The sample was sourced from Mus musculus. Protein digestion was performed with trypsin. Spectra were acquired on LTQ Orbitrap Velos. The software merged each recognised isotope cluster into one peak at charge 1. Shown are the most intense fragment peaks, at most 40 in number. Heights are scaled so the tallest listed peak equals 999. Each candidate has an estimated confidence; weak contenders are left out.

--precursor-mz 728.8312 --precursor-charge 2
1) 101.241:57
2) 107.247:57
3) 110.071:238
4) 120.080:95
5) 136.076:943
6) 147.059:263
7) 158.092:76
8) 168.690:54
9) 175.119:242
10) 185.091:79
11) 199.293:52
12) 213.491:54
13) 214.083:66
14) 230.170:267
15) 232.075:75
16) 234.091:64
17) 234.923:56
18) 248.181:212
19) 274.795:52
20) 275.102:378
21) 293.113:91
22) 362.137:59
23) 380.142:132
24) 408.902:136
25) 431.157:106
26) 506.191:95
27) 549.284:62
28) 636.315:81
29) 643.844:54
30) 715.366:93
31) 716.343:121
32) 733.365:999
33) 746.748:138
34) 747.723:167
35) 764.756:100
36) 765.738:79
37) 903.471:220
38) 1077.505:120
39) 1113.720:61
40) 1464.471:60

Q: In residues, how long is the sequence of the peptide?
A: It contains 12 residues.

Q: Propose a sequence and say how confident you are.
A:
1) (ac)-SYSC(pam)GLPSLSC(pam)R | 99%

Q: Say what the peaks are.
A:
y1+	175.119
y4+	549.284
y5+	636.315
y6+	733.365
y8+	903.471
y9+	1077.505
b2+	293.113
b3+	380.142
y1-NH3+	158.092
y6-H2O+	715.366
y6-NH3+	716.343
b2-H2O+	275.102
b3-H2O+	362.137
internal PS	185.091
internal C(pam)G	232.075
imm Y	136.076

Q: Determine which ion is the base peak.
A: The ion observed at m/z 733.365 is y6+. It represents the last 6 residues (PSLSCR), charge 1+.